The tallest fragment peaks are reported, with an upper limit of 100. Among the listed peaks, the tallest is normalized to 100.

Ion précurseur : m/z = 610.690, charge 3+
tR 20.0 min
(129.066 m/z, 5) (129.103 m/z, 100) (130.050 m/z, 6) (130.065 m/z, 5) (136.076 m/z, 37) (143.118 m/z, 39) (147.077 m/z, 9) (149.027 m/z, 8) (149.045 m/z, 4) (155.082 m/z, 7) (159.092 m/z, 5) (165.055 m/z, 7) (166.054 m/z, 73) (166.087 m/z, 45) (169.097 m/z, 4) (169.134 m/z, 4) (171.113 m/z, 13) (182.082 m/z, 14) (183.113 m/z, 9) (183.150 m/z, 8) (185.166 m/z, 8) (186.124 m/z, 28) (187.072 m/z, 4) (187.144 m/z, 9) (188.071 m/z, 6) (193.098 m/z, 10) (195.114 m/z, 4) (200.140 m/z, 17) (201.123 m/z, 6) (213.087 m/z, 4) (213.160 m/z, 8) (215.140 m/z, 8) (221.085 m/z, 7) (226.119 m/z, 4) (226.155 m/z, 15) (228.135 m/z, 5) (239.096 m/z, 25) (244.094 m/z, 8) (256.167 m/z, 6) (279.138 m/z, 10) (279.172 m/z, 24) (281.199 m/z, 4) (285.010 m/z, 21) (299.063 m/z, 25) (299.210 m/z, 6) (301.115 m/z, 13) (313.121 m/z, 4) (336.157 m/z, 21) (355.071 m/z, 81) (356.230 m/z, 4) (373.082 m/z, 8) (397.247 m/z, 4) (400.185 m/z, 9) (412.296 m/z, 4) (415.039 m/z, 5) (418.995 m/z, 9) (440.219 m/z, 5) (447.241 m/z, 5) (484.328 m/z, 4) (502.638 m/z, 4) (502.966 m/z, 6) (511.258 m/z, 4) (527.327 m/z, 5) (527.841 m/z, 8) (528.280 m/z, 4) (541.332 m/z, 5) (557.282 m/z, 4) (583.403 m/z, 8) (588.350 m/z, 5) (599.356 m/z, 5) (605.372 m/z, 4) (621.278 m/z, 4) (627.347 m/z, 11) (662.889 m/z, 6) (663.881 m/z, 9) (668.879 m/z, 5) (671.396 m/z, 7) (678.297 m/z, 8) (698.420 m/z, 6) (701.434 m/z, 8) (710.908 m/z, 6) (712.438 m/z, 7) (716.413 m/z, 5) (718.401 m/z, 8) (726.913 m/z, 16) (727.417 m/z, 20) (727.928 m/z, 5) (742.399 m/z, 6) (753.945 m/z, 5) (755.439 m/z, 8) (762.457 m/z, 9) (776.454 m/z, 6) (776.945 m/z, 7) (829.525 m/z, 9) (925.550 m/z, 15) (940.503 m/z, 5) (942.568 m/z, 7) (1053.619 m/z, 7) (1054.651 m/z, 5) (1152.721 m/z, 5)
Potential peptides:
#1 AVGKKVENVKVGDQVLF, high
Modified residues: none
Calculated monoisotopic mass: 1829.0411 Da
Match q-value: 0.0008
Protein: Co-chaperonin GroES (groS, A0A0K2GAU8)
Species: Nitrospira moscoviensis
Observed mass: 1829.048 Da
Peptide ends: one end was not made by the enzyme
Fragment assignments: a2+ = 143.118 | y1+ = 166.087 | b2+ = 171.113 | a3+ = 200.140 | b3+ = 228.135 | y2+ = 279.172 | int GDQ = 301.115 | b4+ = 356.230 | int VGDQ = 400.185 | b5+ = 484.328 | b10++ = 527.327 | b6+ = 583.403 | b12++ = 605.372 | b13++ = 662.889 | b7+ = 712.438 | b14-NH3++ = 718.401 | b14++ = 726.913 | b14++ isotope = 727.417 | b15++ = 776.454 | b9+ = 925.550 | b11+ = 1152.721

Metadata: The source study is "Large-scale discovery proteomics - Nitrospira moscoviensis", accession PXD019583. Origin (species): Nitrospira moscoviensis. Experimental condition: strain: M-1; genome: NZ_CP011801.1; material: cells; medium: NOB mineral salts medium with nitrite; setting: membrane bioreactor, steady state; extract: membrane protein fraction (DDM solubilised). Proteolysis was carried out with chymotrypsin. Spectrometer: Q Exactive.